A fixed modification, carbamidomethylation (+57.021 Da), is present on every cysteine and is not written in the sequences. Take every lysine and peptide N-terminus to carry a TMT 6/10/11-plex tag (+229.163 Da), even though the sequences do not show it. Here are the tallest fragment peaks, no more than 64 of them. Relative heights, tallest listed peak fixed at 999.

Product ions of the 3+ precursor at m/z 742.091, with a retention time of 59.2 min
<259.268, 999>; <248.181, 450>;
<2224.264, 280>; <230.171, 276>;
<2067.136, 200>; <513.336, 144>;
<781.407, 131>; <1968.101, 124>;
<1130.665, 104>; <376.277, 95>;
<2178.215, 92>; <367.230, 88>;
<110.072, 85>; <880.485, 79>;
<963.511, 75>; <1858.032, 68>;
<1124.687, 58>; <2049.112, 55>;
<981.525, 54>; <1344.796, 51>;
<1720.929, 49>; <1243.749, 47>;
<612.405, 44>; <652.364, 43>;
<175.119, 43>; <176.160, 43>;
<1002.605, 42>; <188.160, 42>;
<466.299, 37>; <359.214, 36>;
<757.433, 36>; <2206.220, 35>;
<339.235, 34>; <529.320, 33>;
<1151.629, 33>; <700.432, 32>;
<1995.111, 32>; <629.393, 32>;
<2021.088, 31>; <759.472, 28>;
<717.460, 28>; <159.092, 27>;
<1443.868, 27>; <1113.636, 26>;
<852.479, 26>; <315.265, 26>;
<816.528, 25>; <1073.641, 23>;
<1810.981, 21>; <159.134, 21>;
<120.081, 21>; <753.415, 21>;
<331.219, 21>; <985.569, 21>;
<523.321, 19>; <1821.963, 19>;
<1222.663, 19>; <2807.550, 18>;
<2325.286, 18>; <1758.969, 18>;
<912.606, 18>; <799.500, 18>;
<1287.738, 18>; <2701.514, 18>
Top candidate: HVGEEVTIGAWVANKR
Match probability: 99%
PTMs: only the fixed ones
Formula: C94[13C]8H164N26[15N]2O27
Intensity explained: 38%
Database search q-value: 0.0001
Protein match: Asparagine--tRNA ligase (asnS, P39772)
Measured neutral mass: 2223.251 Da
Peak identities: 175.119 (y1); 717.460 (y4); 816.528 (y5); 1002.605 (y6); 1073.641 (y7); 1130.665 (y8); 1243.749 (y9); 1344.796 (y10); 1443.868 (y11); 1758.969 (y14); 1858.032 (y15); 367.230 (b1); 466.299 (b2); 523.321 (b3); 652.364 (b4); 781.407 (b5); 981.525 (b7); 1151.629 (b9); 1222.663 (b10); 629.393 (y3-NH3); 700.432 (y4-NH3); 799.500 (y5-NH3); 1113.636 (y8-NH3); 963.511 (b7-H2O); 339.235 (a1); 753.415 (a5); 2224.264 (precursor); 110.072 (Imm-H); 159.092 (Imm-W); 230.171 (cleaved tag)

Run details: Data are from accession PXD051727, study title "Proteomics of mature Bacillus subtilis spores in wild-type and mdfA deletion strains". The analysed material came from Bacillus subtilis PY79. Conditions of this sample: strain: PY79; material: mature spores; extract: high pH reversed-phase peptide fraction; fraction: 6. Enzyme: trypsin. Acquired on Orbitrap Fusion.